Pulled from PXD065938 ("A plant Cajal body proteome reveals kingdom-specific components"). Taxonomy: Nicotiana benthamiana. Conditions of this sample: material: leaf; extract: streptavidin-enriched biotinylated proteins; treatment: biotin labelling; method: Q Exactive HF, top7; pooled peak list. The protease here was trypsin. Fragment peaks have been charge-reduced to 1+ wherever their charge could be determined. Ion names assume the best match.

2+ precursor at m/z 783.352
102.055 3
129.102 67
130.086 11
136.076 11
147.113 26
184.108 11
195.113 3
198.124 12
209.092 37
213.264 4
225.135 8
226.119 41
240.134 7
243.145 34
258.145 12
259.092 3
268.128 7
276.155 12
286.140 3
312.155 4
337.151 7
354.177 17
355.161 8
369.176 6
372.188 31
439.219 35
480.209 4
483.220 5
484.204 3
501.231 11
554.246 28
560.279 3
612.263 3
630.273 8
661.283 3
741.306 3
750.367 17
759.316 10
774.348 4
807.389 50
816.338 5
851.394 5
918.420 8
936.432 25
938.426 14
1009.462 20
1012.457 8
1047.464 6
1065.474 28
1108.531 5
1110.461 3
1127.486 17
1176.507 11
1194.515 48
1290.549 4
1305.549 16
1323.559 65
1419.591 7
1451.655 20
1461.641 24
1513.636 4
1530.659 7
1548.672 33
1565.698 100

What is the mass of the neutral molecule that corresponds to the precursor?
1564.689 Da, obtained as 2 × (m/z − 1.00728).

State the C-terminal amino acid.
Residue: lysine (K).

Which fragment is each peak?
102.06 is Imm-E, 129.10 is y1-18, 130.09 is y1-17, 136.08 is Imm-Y, 147.11 is y1, 225.14 is b2-18, 226.12 is b2-17, 243.15 is b2, 258.15 is y2-18, 259.09 is internal-EE, 276.16 is y2, 312.16 is internal-PVD, 354.18 is b3-18, 355.16 is b3-17, 369.18 is internal-GPVD, 372.19 is b3, 439.22 is y3, 483.22 is b4-18, 484.20 is b4-17, 501.23 is b4, 554.25 is y4, 612.26 is b5-18, 630.27 is b5, 741.31 is b6-18, 750.37 is y6, 759.32 is b6, 774.35 is precursor-18(2+), 807.39 is y7, 816.34 is b7, 918.42 is y8-18, 936.43 is y8, 1012.46 is b9, 1047.46 is y9-18, 1065.47 is y9, 1110.46 is b10-17, 1127.49 is b10, 1176.51 is y10-18, 1194.52 is y10, 1290.55 is b11, 1305.55 is y11-18, 1323.56 is y11, 1419.59 is b12, 1451.66 is y12, 1565.70 is precursor

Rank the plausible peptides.
NKEEEEGPVDYEK
Confidence: firm

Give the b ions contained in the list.
b2, b3, b4, b5, b6, b7, b9, b10, b11 and b12.

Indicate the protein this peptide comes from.
Abscisic stress-ripening protein 2 (LOC104229871, A0A1U7WUB5, Nicotiana sylvestris), residues 14 to 26; it is shared, with other genes numbering 2.

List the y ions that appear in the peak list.
y1, y2, y3, y4, y6, y7, y8, y9, y10, y11 and y12.

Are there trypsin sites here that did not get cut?
1, on the C-terminal side of K2.